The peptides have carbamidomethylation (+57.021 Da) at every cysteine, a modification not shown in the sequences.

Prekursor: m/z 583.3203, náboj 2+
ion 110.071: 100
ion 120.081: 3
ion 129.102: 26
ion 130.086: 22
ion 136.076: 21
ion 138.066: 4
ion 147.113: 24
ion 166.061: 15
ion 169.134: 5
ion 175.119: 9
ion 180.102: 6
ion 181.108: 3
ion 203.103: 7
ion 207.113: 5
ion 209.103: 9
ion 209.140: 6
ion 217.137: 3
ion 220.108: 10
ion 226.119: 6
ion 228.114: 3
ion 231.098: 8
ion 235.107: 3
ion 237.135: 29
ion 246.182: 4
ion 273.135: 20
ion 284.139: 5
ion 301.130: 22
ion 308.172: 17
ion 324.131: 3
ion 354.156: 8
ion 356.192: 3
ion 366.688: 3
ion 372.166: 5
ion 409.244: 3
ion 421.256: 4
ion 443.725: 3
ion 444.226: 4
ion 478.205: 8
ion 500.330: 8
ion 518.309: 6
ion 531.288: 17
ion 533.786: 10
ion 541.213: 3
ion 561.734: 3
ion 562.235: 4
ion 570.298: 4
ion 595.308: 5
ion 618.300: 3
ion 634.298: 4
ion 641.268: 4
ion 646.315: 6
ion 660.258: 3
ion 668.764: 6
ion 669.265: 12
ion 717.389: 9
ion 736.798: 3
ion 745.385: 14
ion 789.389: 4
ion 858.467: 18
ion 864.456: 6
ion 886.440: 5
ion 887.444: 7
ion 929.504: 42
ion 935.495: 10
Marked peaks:
ion	m/z
y1	175.119
y5	531.288
y6	646.315
y7	745.385
y8	858.467
y9	929.504
y10^2	533.786
b2	237.135
b3	308.172
b4	421.256
y3-NH3	356.192
a2	209.140
internal-HA-CO	181.108
internal-HA	209.103
immonium H	110.071
Likeliest peptide: VHAIVN[Deamidated]GTPTR (prob. 99%)
Mods: deamidation on N6; Elemental formula: C50H84N16O16; Calculated monoisotopic mass: 1164.6251 Da; Precursor mass error: +0.8 ppm; Cleavages seen: 7 of 10; Measured neutral mass: 1164.626 Da

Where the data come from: The proteins were cleaved with trypsin. For these measurements the instrument was Orbitrap Exploris 480 and fragmentation was done by HCD.